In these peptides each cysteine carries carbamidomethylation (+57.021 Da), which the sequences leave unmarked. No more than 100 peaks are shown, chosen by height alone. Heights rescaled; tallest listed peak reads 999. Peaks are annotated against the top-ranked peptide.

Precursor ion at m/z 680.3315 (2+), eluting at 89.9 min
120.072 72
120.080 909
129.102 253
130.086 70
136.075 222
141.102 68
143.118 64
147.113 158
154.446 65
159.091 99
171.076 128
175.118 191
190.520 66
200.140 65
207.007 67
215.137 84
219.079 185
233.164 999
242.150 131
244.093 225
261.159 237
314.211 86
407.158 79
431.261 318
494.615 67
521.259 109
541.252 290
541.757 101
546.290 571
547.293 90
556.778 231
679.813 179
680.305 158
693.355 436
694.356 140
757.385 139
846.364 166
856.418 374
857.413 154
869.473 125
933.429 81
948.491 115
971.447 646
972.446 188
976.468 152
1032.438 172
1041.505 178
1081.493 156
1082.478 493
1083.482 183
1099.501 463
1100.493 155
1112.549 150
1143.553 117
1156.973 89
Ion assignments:
147.113 y1+
431.261 y4+
546.290 y5+
693.355 y6+
856.418 y7+
971.447 y8+
1099.501 y9+
261.159 b2+
129.102 y1-H2O+
130.086 y1-NH3+
1081.493 y9-H2O+
1082.478 y9-NH3+
541.252 y9-H2O++
233.164 a2+
242.150 LQ internal
244.093 QD internal
407.158 QDY internal
120.080 imm. F
136.075 imm. Y
541.757 y9-H2O++ isotope
547.293 y5+ isotope
694.356 y6+ isotope
972.446 y8+ isotope
1083.482 y9-NH3+ isotope
Sequence: FLQDYFDGNLK (99%)
Modified residues: none | Calculated mass: 1358.6507 Da | Mass error: -1.6 ppm | Cleavages seen: 7 of 10 | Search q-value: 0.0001 | Protein match: Protein disulfide-isomerase A3 (PDIA3, P30101) | Protein's organism: Homo sapiens | Measured neutral mass: 1358.648 Da

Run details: Sampled organism(s): Homo sapiens. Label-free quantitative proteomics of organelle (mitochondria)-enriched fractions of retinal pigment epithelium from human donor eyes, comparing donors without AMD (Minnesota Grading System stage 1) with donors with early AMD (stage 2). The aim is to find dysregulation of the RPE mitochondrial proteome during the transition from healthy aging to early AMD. Sample conditions: material: retinal pigment epithelium, organelle-enriched fraction; clinical group: early AMD (Minnesota Grading System stage 2). Protein digestion was performed with trypsin. The mass spectrometer was Orbitrap Fusion Lumos.